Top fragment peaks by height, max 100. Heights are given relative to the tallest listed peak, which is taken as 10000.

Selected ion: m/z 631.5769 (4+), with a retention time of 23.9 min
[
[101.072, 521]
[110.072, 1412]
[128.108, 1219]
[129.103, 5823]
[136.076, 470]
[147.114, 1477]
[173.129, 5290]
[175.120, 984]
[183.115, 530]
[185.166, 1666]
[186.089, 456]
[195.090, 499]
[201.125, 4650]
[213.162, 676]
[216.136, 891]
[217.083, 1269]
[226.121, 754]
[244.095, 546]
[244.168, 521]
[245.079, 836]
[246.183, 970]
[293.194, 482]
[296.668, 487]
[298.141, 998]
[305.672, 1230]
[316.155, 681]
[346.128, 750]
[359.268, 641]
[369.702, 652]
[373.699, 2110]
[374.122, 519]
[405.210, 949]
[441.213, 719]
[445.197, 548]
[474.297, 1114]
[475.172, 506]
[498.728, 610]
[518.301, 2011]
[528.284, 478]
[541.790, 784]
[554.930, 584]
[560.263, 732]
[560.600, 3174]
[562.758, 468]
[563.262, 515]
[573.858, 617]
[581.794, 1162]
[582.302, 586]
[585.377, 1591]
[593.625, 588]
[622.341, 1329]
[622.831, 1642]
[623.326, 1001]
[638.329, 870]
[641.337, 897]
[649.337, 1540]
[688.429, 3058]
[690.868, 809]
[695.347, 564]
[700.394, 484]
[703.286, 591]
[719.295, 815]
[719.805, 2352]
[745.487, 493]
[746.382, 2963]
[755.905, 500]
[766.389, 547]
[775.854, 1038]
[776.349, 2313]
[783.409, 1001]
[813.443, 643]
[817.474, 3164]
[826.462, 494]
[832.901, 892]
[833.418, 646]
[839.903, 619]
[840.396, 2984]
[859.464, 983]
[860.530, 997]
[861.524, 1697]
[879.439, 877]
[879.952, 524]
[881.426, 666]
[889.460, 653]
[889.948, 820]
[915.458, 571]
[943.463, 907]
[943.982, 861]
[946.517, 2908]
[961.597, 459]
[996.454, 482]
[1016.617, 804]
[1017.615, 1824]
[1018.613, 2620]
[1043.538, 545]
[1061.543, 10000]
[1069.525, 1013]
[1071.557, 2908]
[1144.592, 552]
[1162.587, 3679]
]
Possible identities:
1. HKGESVGADDQISKPDLPMLTER, 90%
Mods: none; Chemical formula: C106H175N31O38S; Mass error: +13.9 ppm; Intensity explained: 20%; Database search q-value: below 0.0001; Protein match: Chemotaxis protein CheV (cheV-3, Q72DD7); Protein positions: 287-309; Species: Nitratidesulfovibrio vulgaris; Order not fixed by the main ion series: H1-V6, I12-K14, P15-D16, T21-E22
Fragment annotation: 175.120 = y_1+, 405.210 = y_3+, 518.301 = y_4+, 649.337 = y_5+, 746.382 = y_6+, 373.699 = y_6++, 859.464 = y_7+, 1071.557 = y_9+, 700.394 = y_12++, 879.439 = y_15++, 943.463 = y_17++, 638.329 = b_6+, 695.347 = b_7+, 766.389 = b_8+, 881.426 = b_9+, 441.213 = b_9++, 996.454 = b_10+, 498.728 = b_10++, 562.758 = b_11++, 832.901 = b_16++, 889.460 = b_17++, 755.905 = y_13-NH3++, 101.072 = imm Q, 110.072 = imm H, 563.262 = b_11++ iso1

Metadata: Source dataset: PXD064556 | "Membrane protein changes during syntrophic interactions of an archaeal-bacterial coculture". Species in the dataset: Nitratidesulfovibrio vulgaris str. Hildenborough and Methanococcus maripaludis S2. Recorded for this sample: material: whole cells; medium: CCMA medium, anaerobic, 37 °C; time: stationary phase. Digestion was done with trypsin. Instrument and fragmentation method: Orbitrap Exploris 480, HCD.